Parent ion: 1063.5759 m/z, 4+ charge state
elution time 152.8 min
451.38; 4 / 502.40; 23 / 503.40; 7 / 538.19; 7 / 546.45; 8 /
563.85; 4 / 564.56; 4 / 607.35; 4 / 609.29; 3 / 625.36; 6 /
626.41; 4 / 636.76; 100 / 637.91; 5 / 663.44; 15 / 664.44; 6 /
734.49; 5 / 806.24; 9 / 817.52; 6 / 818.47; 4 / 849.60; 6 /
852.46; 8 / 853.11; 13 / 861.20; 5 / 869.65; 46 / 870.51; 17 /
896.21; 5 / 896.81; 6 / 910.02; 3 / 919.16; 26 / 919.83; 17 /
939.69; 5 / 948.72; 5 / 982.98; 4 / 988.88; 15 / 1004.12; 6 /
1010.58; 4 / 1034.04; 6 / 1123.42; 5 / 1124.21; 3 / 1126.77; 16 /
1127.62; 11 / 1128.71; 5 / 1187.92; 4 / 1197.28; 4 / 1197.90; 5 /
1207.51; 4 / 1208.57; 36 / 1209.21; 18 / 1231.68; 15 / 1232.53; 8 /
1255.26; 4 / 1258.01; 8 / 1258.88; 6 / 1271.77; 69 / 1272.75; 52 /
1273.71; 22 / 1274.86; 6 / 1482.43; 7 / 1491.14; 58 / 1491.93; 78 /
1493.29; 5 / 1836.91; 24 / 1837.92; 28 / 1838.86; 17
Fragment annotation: 451.38 y(1) +K(+304.21), 663.44 y(3) +PD, 734.49 y(4) +A, 849.60 y(5) +D, 1271.77 y(9), 636.76 y(9)^2, 852.46 y(10)^2 +K(+304.21), 896.21 y(11)^2 +S, 939.69 y(12)^2 +S, 1004.12 y(13)^2 +E, 1208.57 y(17)^2, 806.24 y(17)^3, 1258.01 y(18)^2 +V, 546.45 b(2) +(+304.21)-LQ, 1207.51 b(8), 869.65 b(13)^2, 1836.91 b(14) +V, 919.16 b(14)^2, 1123.42 b(18)^2, 1187.92 b(19)^2 +E, 1491.14 b(22)^2 +SSK(+304.21), 625.36 b(3)-H2O, 664.44 y(3) 13C, 1272.75 y(9) 13C, 1837.92 b(14) 13C
Candidate sequences: {"(+304.21)-LQPFNSSEDSTNLVPLVVESSK(+304.21)PPEVDAPDK(+304.21)": 0.90}
Mods: a TMTpro tag on the N-terminus, a TMTpro tag on K22 and a TMTpro tag on K31 | Precursor mass error: -0.8 ppm | Explained intensity: 58% | Bond coverage: 13 of 30 | Observed mass: 4250.274 Da

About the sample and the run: Source organism: Homo sapiens. Sample details: strain: HEK293T; material: cell lysate, soluble fraction after heating; treatment: thermal gradient 42-62 °C (PISA); fraction: 3. Protein digestion was performed with trypsin. The instrument was Orbitrap Eclipse, and the fragmentation method was CID. Fragments were measured at unit resolution, so match them within 0.5 m/z.